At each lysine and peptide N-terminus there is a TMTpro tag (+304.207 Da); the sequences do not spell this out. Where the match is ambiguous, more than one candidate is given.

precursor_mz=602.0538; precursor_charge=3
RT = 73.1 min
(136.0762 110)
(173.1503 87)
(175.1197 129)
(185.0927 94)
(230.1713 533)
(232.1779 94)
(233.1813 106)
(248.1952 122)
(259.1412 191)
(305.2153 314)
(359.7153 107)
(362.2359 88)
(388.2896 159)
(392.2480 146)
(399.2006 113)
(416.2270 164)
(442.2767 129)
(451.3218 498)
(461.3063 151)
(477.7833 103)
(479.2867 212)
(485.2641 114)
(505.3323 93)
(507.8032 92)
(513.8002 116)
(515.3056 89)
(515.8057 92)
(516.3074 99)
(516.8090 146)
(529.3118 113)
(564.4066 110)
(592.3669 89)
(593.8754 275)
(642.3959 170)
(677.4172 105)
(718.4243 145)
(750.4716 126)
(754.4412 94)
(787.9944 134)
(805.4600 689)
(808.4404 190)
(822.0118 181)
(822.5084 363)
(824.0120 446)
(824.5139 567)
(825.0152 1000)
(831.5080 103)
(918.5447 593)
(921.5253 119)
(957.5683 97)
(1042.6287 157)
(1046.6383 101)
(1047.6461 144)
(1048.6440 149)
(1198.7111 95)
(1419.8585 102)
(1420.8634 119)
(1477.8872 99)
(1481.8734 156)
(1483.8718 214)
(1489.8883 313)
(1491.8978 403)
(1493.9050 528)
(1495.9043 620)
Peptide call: SLSSELKK
Estimated probability: 90%
PTMs: only the fixed ones
Molecular formula: C62[13C]21H145N13[15N]6O23
Error: +6.0 ppm
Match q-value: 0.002
Source protein: Trafficking protein particle complex 8 (Trappc8, A0A286YCX6)
Position in protein: 1202-1209
Taxon: Mus musculus
Neutral mass: 1803.140 Da
Fragment ions: y1 at 451.3218; b1 at 392.2480; b2 at 505.3323; b3 at 592.3669; b5 at 808.4404; b6 at 921.5253; b7^2 at 677.4172; whole tag at 305.2153

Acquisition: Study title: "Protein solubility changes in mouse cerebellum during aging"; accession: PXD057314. Organism(s): Mus musculus. The study examines how protein solubility in mouse cerebellum changes with age, profiling soluble and insoluble (insolubilome) tissue fractions. Samples were pooled in one 18-plex TMT set, and each run is one basic pH reverse phase fraction of that pooled mix. Protease for the digest: trypsin. Run on Orbitrap Exploris 480, fragmented with HCD.